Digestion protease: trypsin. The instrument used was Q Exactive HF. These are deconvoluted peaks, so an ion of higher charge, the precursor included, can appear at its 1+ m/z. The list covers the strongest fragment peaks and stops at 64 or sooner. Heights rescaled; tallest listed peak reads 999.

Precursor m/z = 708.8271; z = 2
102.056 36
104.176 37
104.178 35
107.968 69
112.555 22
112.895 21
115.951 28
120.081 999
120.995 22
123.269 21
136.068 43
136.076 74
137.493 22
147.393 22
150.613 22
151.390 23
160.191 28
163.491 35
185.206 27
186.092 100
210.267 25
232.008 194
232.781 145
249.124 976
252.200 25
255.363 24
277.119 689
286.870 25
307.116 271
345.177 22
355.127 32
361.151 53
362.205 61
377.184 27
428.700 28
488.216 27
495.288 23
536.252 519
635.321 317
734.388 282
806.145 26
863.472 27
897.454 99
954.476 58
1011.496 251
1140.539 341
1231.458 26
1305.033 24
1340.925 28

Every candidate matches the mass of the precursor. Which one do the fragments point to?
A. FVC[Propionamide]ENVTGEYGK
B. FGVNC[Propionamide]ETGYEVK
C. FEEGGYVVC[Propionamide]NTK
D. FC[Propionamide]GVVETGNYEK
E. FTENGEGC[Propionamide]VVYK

FEEGGYVVC[Propionamide]NTK, choice C. Number of matched b and y ions: 0 for A, 0 for B, 9 for C, 0 for D and 1 for E.

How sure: probable
Explained peaks: 102.056 immonium E, 120.081 immonium F, 136.076 immonium Y, 249.124 a2, 277.119 b2, 345.177 y3-NH3, 362.205 y3, 377.184 GGYV internal, 536.252 y4, 635.321 y5, 734.388 y6, 897.454 y7, 954.476 y8, 1011.496 y9, 1140.539 y10